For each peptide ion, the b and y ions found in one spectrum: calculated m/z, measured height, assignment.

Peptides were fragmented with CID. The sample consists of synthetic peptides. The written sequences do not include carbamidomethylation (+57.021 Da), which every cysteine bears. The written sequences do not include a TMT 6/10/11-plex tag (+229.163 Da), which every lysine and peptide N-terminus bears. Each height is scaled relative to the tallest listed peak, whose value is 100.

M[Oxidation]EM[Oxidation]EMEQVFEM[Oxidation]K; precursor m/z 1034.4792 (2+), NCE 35
376.276 (39) y1
377.206 (16) b1
506.248 (34) b2
523.311 (64) y2
652.354 (43) y3
653.284 (14) b3
781.859 (5) y10++
782.326 (30) b4
799.422 (100) y4
846.380 (7) y11++
898.491 (50) y5
913.367 (30) b5
1026.549 (2) y6
1042.409 (27) b6
1155.592 (34) y7
1170.468 (34) b7
1269.536 (59) b8
1286.632 (52) y8
1415.675 (30) y9
1416.605 (32) b9
1545.647 (43) b10
1562.710 (27) y10
1691.753 (23) y11
1692.683 (16) b11

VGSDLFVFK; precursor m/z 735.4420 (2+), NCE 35
329.239 (26) b1
376.276 (41) y1
386.260 (5) b2
473.292 (8) b3
523.344 (43) y2
571.326 (2) y8++
588.319 (100) b4
622.413 (25) y3
701.403 (20) b5
769.481 (19) y4
848.472 (21) b6
882.565 (57) y5
947.540 (17) b7
997.592 (5) y6
1084.624 (3) y7
1094.608 (7) b8
1141.646 (17) y8

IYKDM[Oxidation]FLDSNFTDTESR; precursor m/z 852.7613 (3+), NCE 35
262.151 (11) y2
489.805 (100) b4++
492.241 (33) y4
693.399 (11) b7++
750.912 (44) b8++
1033.021 (56) b13++
1056.459 (67) y9
1107.515 (22) y16++
1148.066 (33) b15++
1171.486 (22) y10

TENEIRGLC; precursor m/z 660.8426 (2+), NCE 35
253.131 (2) y4++
292.133 (2) y2
331.218 (9) b1
349.154 (3) y3
431.216 (1) y7++
460.260 (22) b2
486.769 (56) b6++
495.737 (2) y8++
505.255 (6) y4
515.280 (33) b7++
571.822 (39) b8++
574.303 (17) b3
618.339 (98) y5
703.346 (100) b4
747.382 (5) y6
816.430 (25) b5
861.425 (28) y7
972.531 (4) b6
990.467 (14) y8
1029.553 (1) b7
1142.637 (3) b8

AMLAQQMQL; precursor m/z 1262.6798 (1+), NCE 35
432.248 (15) b2
545.332 (26) b3
616.369 (33) b4
744.428 (46) b5
831.439 (2) y7
872.486 (84) b6
962.480 (2) y8
1003.527 (74) b7
1131.585 (100) b8

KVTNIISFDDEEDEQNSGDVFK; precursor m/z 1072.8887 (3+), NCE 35
343.752 (2) b2++
376.276 (25) y1
394.276 (4) b3++
451.297 (23) b4++
498.272 (1) y7++
507.839 (35) b5++
523.344 (48) y2
562.301 (2) y8++
564.381 (42) b6++
587.428 (12) b1
607.897 (29) b7++
622.413 (50) y3
626.822 (1) y9++
681.431 (7) b8++
684.336 (2) y10++
686.497 (8) b2
737.440 (16) y4
738.945 (79) b9++
748.857 (4) y11++
787.544 (16) b3
794.461 (49) y5
796.458 (100) b10++
813.378 (5) y12++
860.980 (35) b11++
870.892 (3) y13++
881.493 (61) y6
901.587 (18) b4
925.501 (32) b12++
928.405 (4) y14++
983.014 (83) b13++
995.536 (76) y7
1001.939 (3) y15++
1014.671 (31) b5
1045.455 (9) y16++
1047.536 (58) b14++
1101.997 (3) y17++
1111.565 (75) b15++
1123.594 (20) y8
1127.755 (48) b6
1158.539 (1) y18++
1168.587 (70) b16++
1212.103 (41) b17++
1214.787 (18) b7
1215.561 (10) y19++
1240.613 (13) b18++
1252.637 (34) y9
1266.085 (2) y20++
1298.127 (86) b19++
1315.619 (2) y21++
1347.661 (64) b20++
1361.856 (6) b8
1367.664 (26) y10
1421.195 (45) b21++
1476.883 (15) b9
1496.707 (14) y11
1591.910 (14) b10
1625.749 (12) y12
1720.952 (6) b11
1740.776 (10) y13
1849.995 (3) b12
1855.803 (6) y14
1965.022 (4) b13

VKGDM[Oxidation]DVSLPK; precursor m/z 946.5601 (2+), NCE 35
376.276 (17) y1
473.328 (100) y2
560.807 (8) b6++
586.413 (17) y3
673.445 (25) y4
686.497 (17) b2
758.926 (8) b10++
772.513 (75) y5
782.444 (17) y10++
858.545 (67) b4
1034.575 (25) y7
1120.607 (33) b6
1206.624 (8) y9
1419.792 (50) b9

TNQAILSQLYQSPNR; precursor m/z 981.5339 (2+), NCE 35
331.218 (10) b1
386.215 (13) y3
439.230 (2) y7++
445.261 (16) b2
473.247 (28) y4
546.775 (4) y9++
573.319 (52) b3
601.305 (15) y5
603.317 (1) y10++
644.357 (82) b4
659.859 (2) y11++
695.378 (2) y12++
757.441 (97) b5
759.407 (4) y13++
764.369 (49) y6
816.429 (6) y14++
870.525 (71) b6
877.453 (27) y7
957.557 (33) b7
1005.511 (23) y8
1085.615 (28) b8
1092.543 (82) y9
1198.699 (42) b9
1205.627 (100) y10
1318.711 (59) y11
1361.763 (30) b10
1389.749 (52) y12
1489.821 (35) b11
1517.807 (19) y13
1576.853 (24) b12
1631.850 (33) y14
1787.949 (16) b14

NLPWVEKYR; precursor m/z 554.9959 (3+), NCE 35
175.119 (16) y1
338.182 (6) y2
344.213 (50) b1
348.224 (84) y3++
412.745 (10) y4++
457.297 (98) b2
462.279 (15) y5++
603.845 (100) y7++
660.387 (47) y8++
663.403 (89) b7++
695.440 (10) y3
740.429 (47) b4
744.934 (98) b8++
824.483 (13) y4
839.498 (11) b5
923.551 (6) y5
968.540 (16) b6
1109.630 (3) y6
1206.683 (8) y7

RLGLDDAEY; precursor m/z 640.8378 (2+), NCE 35
335.234 (1) b4++
386.271 (1) b1
392.748 (55) b5++
450.261 (100) b6++
485.780 (10) b7++
550.301 (30) b8++
784.488 (2) b5
899.515 (2) b6
970.552 (2) b7
1099.594 (3) b8

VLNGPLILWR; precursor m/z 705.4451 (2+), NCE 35
329.239 (47) b1
361.198 (6) y2
442.323 (30) b2
474.282 (10) y3
556.366 (27) b3
587.366 (3) y4
613.387 (20) b4
700.450 (1) y5
797.503 (15) y6
823.524 (39) b6
854.525 (38) y7
936.608 (48) b7
968.568 (56) y8
1049.692 (54) b8
1081.652 (100) y9
1235.771 (19) b9

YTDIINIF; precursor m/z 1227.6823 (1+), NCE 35
393.213 (5) y3
506.297 (7) y4
722.392 (19) b4
734.408 (2) y6
835.456 (30) y7
949.519 (54) b6
1062.603 (100) b7

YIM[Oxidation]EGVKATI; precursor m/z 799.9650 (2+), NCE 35
393.234 (47) b1
506.318 (54) b2
547.310 (1) y8++
603.852 (2) y9++
648.375 (91) b7++
653.353 (20) b3
661.445 (50) y4
683.894 (85) b8++
734.418 (100) b9++
760.513 (16) y5
782.396 (48) b4
817.534 (70) y6
839.417 (6) b5
938.485 (23) b6
946.577 (28) y7
1093.612 (36) y8
1206.697 (25) y9

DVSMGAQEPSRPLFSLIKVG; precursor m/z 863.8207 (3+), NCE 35
345.197 (17) b1
444.266 (11) b2
531.298 (9) b3
532.366 (12) y3
553.363 (1) y8++
645.450 (8) y4
662.338 (9) b4
679.940 (5) y10++
694.346 (29) b11++
719.360 (9) b5
723.456 (2) y11++
742.872 (3) b12++
758.534 (5) y5
771.982 (100) y12++
790.397 (12) b6
799.414 (11) b13++
836.503 (14) y13++
845.566 (19) y6
872.948 (1) b14++
900.533 (3) y14++
916.464 (5) b15++
918.455 (15) b7
936.051 (2) y15++
964.562 (22) y16++
973.006 (10) b16++
992.634 (7) y7
1029.548 (27) b17++
1047.498 (49) b8
1073.598 (28) y18++
1105.718 (2) y8
1123.132 (24) y19++
1144.551 (3) b9
1202.771 (30) y9
1208.177 (7) b18++
1231.583 (2) b10
1387.684 (3) b11
1542.957 (2) y12